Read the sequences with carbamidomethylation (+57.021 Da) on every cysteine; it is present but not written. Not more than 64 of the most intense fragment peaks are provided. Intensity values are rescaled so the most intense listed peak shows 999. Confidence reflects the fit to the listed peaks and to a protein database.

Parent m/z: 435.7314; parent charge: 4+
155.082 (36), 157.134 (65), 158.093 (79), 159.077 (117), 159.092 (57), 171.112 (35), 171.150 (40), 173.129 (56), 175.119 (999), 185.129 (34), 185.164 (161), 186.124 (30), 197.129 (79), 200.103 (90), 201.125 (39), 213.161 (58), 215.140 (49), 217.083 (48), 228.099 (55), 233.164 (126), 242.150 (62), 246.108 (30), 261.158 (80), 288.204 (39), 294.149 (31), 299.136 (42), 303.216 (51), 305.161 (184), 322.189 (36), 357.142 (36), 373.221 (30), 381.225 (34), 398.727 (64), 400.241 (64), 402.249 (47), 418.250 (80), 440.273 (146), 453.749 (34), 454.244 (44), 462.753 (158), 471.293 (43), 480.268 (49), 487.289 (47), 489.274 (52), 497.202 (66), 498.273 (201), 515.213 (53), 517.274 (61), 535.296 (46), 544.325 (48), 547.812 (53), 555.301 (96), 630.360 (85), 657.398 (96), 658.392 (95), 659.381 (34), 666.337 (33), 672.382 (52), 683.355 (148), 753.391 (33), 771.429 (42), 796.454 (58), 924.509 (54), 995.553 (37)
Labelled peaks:
y1 175.119
y9^2+ 498.273
internal-IV-CO 185.164
y8^2+ 462.753
y5 683.355
y3 440.273
b2 159.077
y4 555.301
internal-AGA 200.103
y1-NH3 158.093
internal-AL-CO 157.134
y6^2+ 398.727
internal-LQ 242.150
internal-IV 213.161
y6 796.454
b3-H2O 228.099
y8 924.509
y10^2+ 547.812
b6-H2O 515.213
y9-H2O^2+ 489.274
y2 303.216
internal-SE 217.083
y8-NH3^2+ 454.244
b4-H2O 299.136
y9 995.553
internal-VA 171.112
y8-H2O^2+ 453.749
internal-AL 185.129
y5-NH3 666.337
b3 246.108
Plausible peptides:
1) SASASEIVAGALQDHKR (0.99)
Molecular formula: C72H122N24O26; Calculated monoisotopic mass: 1738.8962 Da; Bonds covered: 11 of 16; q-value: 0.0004; Organism: Cupriavidus metallidurans; Neutral mass: 1738.896 Da

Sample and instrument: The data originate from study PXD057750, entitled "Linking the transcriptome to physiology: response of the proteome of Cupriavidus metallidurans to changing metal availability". The biological source of the sample is Cupriavidus metallidurans CH34. Recorded for this sample: medium: Tris-buffered mineral salt medium with sodium gluconate. The digesting enzyme was trypsin. The fragmentation method was HCD, and the measurements were made on Orbitrap Exploris 480.